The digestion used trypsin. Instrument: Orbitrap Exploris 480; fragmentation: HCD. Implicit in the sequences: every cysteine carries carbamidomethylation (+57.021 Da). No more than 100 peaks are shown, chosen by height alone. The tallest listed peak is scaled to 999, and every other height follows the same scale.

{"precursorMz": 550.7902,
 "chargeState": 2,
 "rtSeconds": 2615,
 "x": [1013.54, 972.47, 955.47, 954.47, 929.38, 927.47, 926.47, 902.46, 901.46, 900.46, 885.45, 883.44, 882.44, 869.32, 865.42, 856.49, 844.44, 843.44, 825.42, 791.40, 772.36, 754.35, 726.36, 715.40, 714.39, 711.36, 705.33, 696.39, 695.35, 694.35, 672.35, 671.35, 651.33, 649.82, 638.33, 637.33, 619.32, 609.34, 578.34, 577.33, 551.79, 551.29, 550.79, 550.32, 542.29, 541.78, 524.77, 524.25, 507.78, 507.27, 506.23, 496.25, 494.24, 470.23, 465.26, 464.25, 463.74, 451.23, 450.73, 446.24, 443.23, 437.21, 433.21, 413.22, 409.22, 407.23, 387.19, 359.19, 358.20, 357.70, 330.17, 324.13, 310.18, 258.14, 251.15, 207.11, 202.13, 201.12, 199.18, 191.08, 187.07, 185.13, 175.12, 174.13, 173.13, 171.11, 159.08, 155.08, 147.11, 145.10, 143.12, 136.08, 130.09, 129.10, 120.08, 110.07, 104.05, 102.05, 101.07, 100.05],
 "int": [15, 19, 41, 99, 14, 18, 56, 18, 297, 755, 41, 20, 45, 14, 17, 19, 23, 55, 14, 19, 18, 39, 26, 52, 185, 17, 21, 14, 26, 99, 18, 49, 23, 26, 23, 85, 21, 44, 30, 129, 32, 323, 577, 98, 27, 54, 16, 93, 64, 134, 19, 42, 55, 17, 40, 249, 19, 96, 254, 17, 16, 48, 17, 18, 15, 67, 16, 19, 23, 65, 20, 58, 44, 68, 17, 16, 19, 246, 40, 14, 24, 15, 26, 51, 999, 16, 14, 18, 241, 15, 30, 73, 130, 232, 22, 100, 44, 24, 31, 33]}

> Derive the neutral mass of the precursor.
From (m/z − 1.00728) × 2 we get 1099.566 Da.

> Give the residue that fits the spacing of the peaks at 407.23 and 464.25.
They sit 57.02 apart, and that matches glycine (G) (residue mass 57.02).

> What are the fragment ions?
y1 +K 147.11
y2 +Y 310.18
y3 +P 407.23
y4 +G 464.25
y5 +L 577.33
y6 +H 714.39
y6++ 357.70
y7 +E 843.44
y8 +G 900.46
y8++ 450.73
y9 +L 1013.54
y9++ 507.27
b2 +SL 201.12
b3 +G 258.14
b4 +E 387.19
b5 +H 524.25
b6 +L 637.33
b7 +G 694.35
b8 +P 791.40
b9 +Y 954.47
y1-H2O 129.10
y1-NH3 130.09
y4-H2O 446.24
y7-H2O 825.42
y7-H2O++ 413.22
y8-H2O 882.44
b5-H2O 506.23
b6-H2O 619.32
a2 173.13
a4 359.19
a5 496.25
a6 609.34
a9 926.47
precursor-H2O++ 541.78
precursor++ 550.79
int(LG-CO) 143.12
int(GP) 155.08
int(GE-CO) 159.08
int(LG) 171.11
int(GE) 187.07
int(HL) 251.15
int(GEH) 324.13
int(LGEH) 437.21
E immonium 102.05
H immonium 110.07
Y immonium 136.08
a2 iso1 174.13
b2 iso1 202.13
y6++ iso1 358.20
y8++ iso1 451.23
y4 iso1 465.26
y9++ iso1 507.78
precursor-H2O++ iso1 542.29
precursor++ iso1 551.29
precursor++ iso2 551.79
y5 iso1 578.34
b6 iso1 638.33
b7 iso1 695.35
y6 iso1 715.40
y7 iso1 844.44
y8-H2O iso1 883.44
y8 iso1 901.46
y8 iso2 902.46
a9 iso1 927.47
b9 iso1 955.47

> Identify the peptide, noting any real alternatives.
SLGEHLGPYK [very strong, 99%]

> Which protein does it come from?
Pyruvate formate-lyase-activating enzyme (pflA, A0A415NGA8, Bacteroides intestinalis), residues 177 to 186.